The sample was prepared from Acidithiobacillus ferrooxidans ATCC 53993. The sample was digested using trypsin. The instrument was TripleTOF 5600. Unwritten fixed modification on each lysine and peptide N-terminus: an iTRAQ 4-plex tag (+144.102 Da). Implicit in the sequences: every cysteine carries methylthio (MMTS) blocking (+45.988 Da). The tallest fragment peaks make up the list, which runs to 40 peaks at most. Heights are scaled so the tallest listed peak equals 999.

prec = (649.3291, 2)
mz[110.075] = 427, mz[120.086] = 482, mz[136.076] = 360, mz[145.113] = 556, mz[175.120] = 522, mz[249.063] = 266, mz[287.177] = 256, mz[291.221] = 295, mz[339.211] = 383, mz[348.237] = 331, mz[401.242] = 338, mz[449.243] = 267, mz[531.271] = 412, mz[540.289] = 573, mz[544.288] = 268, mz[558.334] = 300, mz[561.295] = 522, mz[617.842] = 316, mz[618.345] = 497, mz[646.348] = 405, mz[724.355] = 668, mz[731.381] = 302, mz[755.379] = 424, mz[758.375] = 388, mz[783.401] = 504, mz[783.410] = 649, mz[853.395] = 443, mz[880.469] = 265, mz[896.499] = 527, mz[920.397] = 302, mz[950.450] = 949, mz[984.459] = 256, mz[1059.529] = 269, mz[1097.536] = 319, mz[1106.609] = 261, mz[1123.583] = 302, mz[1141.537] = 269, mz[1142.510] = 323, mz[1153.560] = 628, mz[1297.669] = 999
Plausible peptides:
1. AGGVDVDAFFR	highly likely
Modifications: only the fixed ones
Precursor error: -11.4 ppm
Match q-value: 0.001
Taxon: Acidithiobacillus ferrooxidans
Measured neutral mass: 1296.644 Da
Interpreted peaks: y1 at 175.120 | y4 at 540.289 | b5 at 544.288 | b7 at 758.375 | parent at 1297.669